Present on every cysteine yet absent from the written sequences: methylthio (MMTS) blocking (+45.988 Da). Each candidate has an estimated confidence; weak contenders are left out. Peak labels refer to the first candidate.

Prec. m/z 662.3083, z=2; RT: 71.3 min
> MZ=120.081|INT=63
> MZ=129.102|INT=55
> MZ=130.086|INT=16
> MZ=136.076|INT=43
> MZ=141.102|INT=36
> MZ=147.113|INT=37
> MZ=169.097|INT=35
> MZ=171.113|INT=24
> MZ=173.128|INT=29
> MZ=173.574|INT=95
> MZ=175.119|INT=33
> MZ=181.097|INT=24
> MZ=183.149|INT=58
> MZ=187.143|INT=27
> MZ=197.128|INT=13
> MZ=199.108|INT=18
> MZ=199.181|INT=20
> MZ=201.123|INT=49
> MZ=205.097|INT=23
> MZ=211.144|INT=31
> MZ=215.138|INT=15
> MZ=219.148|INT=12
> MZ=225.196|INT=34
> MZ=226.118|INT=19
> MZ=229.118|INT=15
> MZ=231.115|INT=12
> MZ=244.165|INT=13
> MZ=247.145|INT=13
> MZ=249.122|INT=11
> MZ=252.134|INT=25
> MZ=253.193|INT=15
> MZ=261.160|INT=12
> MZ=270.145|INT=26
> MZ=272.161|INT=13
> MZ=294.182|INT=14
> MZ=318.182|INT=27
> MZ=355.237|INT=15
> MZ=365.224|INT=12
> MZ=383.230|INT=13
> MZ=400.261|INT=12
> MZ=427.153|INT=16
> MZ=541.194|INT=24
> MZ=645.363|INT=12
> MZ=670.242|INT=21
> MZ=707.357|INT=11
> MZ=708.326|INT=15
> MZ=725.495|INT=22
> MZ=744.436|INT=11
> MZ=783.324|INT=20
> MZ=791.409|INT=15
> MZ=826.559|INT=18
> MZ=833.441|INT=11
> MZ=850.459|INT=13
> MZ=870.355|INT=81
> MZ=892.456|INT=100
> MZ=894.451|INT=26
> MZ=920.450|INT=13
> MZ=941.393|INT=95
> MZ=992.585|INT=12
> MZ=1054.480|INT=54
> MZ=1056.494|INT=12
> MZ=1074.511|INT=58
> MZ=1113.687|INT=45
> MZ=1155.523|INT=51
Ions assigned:
ion	m/z
y1-H2O	129.102
y1-NH3	130.086
a2	141.102
y1	147.113
b2	169.097
b3-H2O	252.134
b3	270.145
internal LAS	272.161
a4	355.237
b4-H2O	365.224
b4	383.230
y3	427.153
y4	541.194
y5	670.242
y6	783.324
y7	870.355
y8	941.393
y9	1054.480
y10	1155.523
Candidate peptides:
* APTLASLENCMK [99%]
Theoretical neutral mass: 1322.6033 Da
Precursor mass error: -0.9 ppm
Intensity explained: 36%
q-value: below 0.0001
Measured neutral mass: 1322.602 Da
Order not shown by the fragments: A1-P2, C10-M11

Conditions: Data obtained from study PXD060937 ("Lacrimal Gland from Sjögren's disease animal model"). Taxonomy: Mus musculus. The study compares the lacrimal gland proteome of a mouse model of Sjögren's disease and aqueous-deficient dry eye with wild-type control mice. Lacrimal glands from 38-week-old male NOD-derived NOR/LtJ mice and age- and sex-matched BALB/c controls were analysed by label-free quantitative proteomics. The sample: material: lacrimal gland; strain: BALB/c; health: healthy control; time: 38 weeks of age; extract: urea lysate, S-Trap tryptic digest. Cleavage enzyme: trypsin. Mass spectrometer Orbitrap Fusion ETD, fragmentation HCD.